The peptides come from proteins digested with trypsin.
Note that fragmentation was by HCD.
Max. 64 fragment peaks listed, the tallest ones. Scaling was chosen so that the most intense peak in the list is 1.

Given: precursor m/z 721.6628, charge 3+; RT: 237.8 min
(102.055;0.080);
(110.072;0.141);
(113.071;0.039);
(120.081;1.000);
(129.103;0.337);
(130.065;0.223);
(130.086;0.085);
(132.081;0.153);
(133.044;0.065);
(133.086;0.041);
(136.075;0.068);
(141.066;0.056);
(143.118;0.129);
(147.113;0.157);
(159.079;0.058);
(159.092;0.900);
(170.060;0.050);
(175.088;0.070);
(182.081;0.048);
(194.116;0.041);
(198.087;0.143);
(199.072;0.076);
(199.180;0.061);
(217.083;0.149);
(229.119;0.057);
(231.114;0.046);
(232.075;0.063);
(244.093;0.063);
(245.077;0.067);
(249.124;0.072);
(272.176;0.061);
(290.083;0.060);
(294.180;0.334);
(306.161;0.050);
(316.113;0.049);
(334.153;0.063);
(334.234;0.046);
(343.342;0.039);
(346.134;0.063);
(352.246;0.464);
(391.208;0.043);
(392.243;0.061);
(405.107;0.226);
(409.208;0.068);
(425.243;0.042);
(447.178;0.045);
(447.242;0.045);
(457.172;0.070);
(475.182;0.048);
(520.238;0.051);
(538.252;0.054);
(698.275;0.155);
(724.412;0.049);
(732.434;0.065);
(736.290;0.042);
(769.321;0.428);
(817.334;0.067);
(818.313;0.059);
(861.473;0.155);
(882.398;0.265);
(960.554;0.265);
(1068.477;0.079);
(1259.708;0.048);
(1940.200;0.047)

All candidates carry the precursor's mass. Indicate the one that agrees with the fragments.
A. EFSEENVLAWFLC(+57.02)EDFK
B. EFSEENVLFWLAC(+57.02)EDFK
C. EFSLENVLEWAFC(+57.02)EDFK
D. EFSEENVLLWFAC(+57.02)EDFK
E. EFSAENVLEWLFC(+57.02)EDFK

(B)

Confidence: 0.95
Identified fragments: 102.055 -> a1; 120.081 -> immonium F; 129.103 -> y1-H2O; 130.086 -> y1-NH3; 133.044 -> immonium C(cam); 147.113 -> y1; 159.092 -> immonium W; 199.072 -> internal SE-H2O; 217.083 -> internal SE; 232.075 -> internal AC(+57.02); 244.093 -> internal EN; 245.077 -> internal ED; 249.124 -> a2; 290.083 -> internal C(+57.02)E; 294.180 -> y2; 306.161 -> internal FW-CO; 334.153 -> internal FW; 346.134 -> b3-H2O; 405.107 -> internal C(+57.02)ED; 409.208 -> y3; 447.242 -> internal LFW; 475.182 -> b4-H2O; 520.238 -> y4-H2O; 538.252 -> y4; 698.275 -> y5; 736.290 -> b6; 769.321 -> y6; 817.334 -> b7-H2O; 818.313 -> b7-NH3; 882.398 -> y7; 1068.477 -> y8